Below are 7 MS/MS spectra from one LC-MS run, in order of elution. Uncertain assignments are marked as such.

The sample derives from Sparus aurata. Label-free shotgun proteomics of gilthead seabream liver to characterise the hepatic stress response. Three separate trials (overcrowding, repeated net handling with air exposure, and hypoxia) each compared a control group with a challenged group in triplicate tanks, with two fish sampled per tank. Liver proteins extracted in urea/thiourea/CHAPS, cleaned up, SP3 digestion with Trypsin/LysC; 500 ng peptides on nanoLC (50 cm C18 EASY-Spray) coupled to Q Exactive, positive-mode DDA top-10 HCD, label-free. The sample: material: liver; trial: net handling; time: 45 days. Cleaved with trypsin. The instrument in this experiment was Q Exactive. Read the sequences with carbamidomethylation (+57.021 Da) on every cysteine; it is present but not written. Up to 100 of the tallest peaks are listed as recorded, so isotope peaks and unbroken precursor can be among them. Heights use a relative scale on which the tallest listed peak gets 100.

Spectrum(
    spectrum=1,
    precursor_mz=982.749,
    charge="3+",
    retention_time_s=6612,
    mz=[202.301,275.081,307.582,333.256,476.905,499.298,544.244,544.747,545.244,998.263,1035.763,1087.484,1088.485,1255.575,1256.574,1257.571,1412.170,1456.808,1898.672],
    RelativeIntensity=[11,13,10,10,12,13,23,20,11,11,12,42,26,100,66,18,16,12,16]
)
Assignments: 275.08 (int CGG), 499.30 (y4), 544.24 (y9(2+)), 544.75 (y9(2+) M+1), 545.24 (y9(2+) M+2), 1087.48 (y9), 1088.49 (y9 M+1), 1255.58 (y11), 1256.57 (y11 M+1), 1257.57 (y11 M+2)
Shortlist: {"ADGCTVESYSSFCGGLPAPECSDNPLR": "60%", "none of these": "40%"}

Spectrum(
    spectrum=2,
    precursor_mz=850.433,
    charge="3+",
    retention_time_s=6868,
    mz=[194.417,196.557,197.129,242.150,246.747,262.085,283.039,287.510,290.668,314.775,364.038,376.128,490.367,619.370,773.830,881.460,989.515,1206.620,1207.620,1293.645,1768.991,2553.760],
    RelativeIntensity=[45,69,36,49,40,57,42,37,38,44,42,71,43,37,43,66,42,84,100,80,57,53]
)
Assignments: 262.09 (b2), 376.13 (b3), 881.46 (y8), 1206.62 (y11), 1207.62 (y11 M+1), 1293.65 (y12)
Shortlist: {"TCNVLVALEQQSPDIAQGVHVDR": "60%", "none of these": "40%"}

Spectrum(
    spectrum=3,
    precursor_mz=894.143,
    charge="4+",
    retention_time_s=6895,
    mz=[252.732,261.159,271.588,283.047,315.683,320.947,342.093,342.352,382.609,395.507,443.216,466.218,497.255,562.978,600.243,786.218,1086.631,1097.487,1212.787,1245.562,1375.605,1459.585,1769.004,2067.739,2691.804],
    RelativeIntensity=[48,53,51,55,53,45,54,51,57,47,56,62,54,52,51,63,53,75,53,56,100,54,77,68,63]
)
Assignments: 261.16 (b2), 1097.49 (y10), 1375.61 (y12)
Shortlist: {"IFPSDVDQNNMHGDSQYHIMFGPDICGYSTK": "60%", "none of these": "40%"}

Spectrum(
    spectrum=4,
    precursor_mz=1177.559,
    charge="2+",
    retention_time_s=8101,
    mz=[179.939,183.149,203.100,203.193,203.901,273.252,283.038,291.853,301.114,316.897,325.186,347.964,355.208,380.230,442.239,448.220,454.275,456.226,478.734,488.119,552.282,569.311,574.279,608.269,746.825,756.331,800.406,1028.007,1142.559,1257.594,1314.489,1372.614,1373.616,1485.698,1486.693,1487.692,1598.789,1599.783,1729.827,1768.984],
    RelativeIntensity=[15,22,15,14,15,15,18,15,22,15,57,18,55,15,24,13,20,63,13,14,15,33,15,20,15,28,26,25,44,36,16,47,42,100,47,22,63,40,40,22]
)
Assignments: 301.11 (b3), 325.19 (int PLN), 355.21 (y3), 454.28 (y4), 456.23 (int PLNM), 569.31 (int PLNMI), 608.27 (b6-NH3), 756.33 (b7), 800.41 (y7), 1142.56 (y11), 1257.59 (y12), 1372.61 (y13), 1373.62 (y13 M+1), 1485.70 (y14), 1486.69 (y14 M+1), 1487.69 (y14 M+2), 1598.79 (y15), 1599.78 (y15 M+1), 1729.83 (y16)
Shortlist: {"DGQPLNMILDDGGDLTNMVHAK": "90%"}

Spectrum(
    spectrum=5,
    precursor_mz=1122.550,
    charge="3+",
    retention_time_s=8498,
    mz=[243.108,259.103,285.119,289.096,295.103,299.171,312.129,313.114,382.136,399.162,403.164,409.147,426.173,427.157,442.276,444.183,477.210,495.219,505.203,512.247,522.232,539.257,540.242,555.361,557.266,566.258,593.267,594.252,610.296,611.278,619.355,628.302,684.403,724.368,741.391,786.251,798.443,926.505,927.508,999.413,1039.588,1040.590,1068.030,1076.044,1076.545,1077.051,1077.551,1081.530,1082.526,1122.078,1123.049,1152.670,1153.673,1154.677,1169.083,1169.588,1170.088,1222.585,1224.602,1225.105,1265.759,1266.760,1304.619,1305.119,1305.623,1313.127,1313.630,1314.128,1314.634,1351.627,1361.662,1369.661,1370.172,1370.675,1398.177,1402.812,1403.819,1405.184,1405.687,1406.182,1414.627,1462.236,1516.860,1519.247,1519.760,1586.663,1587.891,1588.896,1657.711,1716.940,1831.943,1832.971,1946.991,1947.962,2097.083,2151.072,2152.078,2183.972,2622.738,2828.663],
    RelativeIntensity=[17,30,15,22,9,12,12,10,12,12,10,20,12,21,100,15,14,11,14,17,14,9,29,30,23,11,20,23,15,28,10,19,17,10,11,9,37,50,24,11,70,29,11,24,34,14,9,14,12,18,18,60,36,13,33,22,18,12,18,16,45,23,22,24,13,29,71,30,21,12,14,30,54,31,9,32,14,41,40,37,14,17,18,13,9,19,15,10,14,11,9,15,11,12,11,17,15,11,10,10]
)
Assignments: 243.11 (int QN), 259.10 (b3), 289.10 (int CQ), 299.17 (int ANL), 312.13 (b4-H2O), 313.11 (b4-NH3), 426.17 (b5-H2O), 427.16 (b5-NH3), 442.28 (y4), 444.18 (b5), 539.26 (b6-H2O), 540.24 (b6-NH3), 555.36 (y5), 557.27 (b6), 610.30 (b7-H2O), 611.28 (b7-NH3), 628.30 (b7), 684.40 (y6), 724.37 (b8-NH3), 741.39 (b8), 798.44 (y7), 926.51 (y8), 927.51 (y8 M+1), 1039.59 (y9), 1040.59 (y9 M+1), 1076.04 (y19(2+)), 1076.55 (y19(2+) M+1), 1077.05 (y19(2+) M+2), 1077.55 (y19(2+) M+3), 1152.67 (y10), 1153.67 (y10 M+1), 1154.68 (y10 M+2), 1169.08 (y20(2+)), 1169.59 (y20(2+) M+1), 1170.09 (y20(2+) M+2), 1224.60 (y21-NH3(2+)), 1225.11 (y21-NH3(2+) M+1), 1265.76 (y11), 1266.76 (y11 M+1), 1304.62 (y22-NH3(2+)), 1305.12 (y22-NH3(2+) M+1), 1305.62 (y22-NH3(2+) M+2), 1313.13 (y22(2+)), 1313.63 (y22(2+) M+1), 1314.13 (y22(2+) M+2), 1314.63 (y22(2+) M+3), 1369.66 (y23(2+)), 1370.17 (y23(2+) M+1), 1370.68 (y23(2+) M+2), 1402.81 (y12), 1403.82 (y12 M+1), 1405.18 (y24(2+)), 1405.69 (y24(2+) M+1), 1406.18 (y24(2+) M+2), 1516.86 (y13), 1587.89 (y14), 1588.90 (y14 M+1), 1716.94 (y15), 1831.94 (y16), 1946.99 (y17), 2151.07 (y19), 2152.08 (y19 M+1)
Shortlist: {"SNGANLAICQWGFDDEANHLLLQNELPAVR": "99%"}

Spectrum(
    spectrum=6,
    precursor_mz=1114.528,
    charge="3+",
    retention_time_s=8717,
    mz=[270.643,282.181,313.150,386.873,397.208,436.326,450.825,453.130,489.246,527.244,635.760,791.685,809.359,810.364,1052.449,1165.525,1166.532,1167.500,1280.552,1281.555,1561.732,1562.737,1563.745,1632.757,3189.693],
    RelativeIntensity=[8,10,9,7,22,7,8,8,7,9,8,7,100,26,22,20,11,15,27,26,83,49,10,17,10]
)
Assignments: 282.18 (int LAP), 397.21 (int PAID), 527.24 (b6-H2O), 809.36 (y6), 810.36 (y6 M+1), 1052.45 (y8), 1165.53 (y9), 1166.53 (y9 M+1), 1167.50 (b12), 1280.55 (y10), 1281.56 (y10 M+1), 1561.73 (y13), 1562.74 (y13 M+1), 1563.75 (y13 M+2), 1632.76 (y14)
Shortlist: {"AVTTGDFSMAADVTQTLAPAIDIQDPYNMER": "60%", "none of these": "40%"}

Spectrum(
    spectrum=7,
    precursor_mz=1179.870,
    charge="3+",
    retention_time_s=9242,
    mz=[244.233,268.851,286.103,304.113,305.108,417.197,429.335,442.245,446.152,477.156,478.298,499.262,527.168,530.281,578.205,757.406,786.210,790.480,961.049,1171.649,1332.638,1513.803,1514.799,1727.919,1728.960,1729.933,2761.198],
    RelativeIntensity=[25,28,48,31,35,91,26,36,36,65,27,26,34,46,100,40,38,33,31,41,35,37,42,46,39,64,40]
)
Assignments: 286.10 (b3-H2O), 304.11 (b3), 305.11 (y3), 417.20 (b4), 477.16 (y5), 499.26 (int LRDN), 530.28 (b5), 578.21 (y6), 757.41 (b13(2+)), 1171.65 (b10), 1513.80 (b13), 1514.80 (b13 M+1), 1727.92 (b15)
Shortlist: {"DSTLIMQLLRDNLTLWTSENQGDEGETGDGDN": "90%"}